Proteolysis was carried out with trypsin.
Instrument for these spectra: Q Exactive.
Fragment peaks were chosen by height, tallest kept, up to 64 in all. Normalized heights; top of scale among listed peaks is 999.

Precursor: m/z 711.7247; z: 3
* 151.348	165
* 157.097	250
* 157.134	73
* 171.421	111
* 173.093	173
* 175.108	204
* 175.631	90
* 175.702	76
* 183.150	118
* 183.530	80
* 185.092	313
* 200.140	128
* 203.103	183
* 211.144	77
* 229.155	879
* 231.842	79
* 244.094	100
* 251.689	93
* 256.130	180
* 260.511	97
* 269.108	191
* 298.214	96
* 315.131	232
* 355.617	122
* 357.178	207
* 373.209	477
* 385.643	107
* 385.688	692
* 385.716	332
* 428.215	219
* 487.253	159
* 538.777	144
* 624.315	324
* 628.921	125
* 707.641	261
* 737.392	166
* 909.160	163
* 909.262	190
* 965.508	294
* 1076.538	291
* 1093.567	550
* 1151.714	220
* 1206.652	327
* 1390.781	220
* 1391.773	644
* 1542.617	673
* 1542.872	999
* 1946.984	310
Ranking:
1. TTAENLIALLQDLLHNPEK [99%]
Monoisotopic mass: 2132.1477 Da | Precursor mass error: +2.1 ppm | Share of listed intensity explained: 38% | Bonds covered: 9 of 18 | Precursor neutral mass: 2132.152 Da | Order not shown by the fragments: A3-I7, A8-L9, D12-L13, P17-K19
Ions assigned: 175.11 (a(2)), 185.09 (b(2)-18), 203.10 (b(2)), 256.13 (b(3)-18), 298.21 (internal-LIA), 315.13 (internal-AEN), 357.18 (internal-ENL), 373.21 (y(3)), 428.22 (internal-AENL), 487.25 (y(4)), 538.78 (y(9)-17(2+)), 624.32 (y(5)), 737.39 (y(6)), 965.51 (y(8)), 1076.54 (y(9)-17), 1093.57 (y(9)), 1206.65 (y(10)), 1390.78 (y(12))